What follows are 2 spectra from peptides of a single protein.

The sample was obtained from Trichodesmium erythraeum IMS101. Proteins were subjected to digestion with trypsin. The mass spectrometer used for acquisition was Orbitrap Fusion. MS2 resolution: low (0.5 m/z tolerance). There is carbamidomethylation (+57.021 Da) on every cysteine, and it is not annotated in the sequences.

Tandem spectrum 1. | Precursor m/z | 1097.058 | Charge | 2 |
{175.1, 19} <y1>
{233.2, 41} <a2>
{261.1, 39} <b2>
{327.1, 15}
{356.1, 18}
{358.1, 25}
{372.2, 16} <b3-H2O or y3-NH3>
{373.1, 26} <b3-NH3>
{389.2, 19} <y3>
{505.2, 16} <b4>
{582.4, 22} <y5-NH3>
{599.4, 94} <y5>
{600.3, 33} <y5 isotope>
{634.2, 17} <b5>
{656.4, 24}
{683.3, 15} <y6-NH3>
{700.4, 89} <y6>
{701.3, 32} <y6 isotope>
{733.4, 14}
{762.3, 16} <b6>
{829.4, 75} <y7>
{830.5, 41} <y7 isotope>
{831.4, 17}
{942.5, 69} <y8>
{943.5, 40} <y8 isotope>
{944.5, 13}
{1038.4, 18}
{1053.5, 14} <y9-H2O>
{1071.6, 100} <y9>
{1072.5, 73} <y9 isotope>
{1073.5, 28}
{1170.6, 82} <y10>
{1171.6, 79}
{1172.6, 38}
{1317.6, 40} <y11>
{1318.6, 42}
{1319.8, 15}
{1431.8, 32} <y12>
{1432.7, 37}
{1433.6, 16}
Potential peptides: {"FLEDEQNFVEIETPILTR": "firm"}

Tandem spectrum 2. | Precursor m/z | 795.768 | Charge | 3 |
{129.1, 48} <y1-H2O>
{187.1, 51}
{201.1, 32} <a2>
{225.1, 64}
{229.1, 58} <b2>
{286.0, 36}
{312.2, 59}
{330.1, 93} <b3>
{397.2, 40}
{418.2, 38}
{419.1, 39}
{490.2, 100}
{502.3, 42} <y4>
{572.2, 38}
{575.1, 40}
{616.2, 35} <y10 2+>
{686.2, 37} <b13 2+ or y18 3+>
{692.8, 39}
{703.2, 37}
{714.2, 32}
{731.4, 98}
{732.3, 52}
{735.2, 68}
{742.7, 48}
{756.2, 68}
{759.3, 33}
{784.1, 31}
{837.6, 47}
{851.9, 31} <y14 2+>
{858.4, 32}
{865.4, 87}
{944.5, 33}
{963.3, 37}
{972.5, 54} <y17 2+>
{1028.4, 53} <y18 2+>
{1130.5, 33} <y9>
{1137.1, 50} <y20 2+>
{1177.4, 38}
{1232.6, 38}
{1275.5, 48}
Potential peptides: {"IDTIGAIKDNLTDEQKQELLK": "firm"}

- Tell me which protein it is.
  Aspartate--tRNA(Asp/Asn) ligase (aspS, Q112K0).

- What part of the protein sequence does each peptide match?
  FLEDEQNFVEIETPILTR (157-174), IDTIGAIKDNLTDEQKQELLK (371-391).

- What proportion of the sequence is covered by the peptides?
  39 of 595 amino acid residues (7%).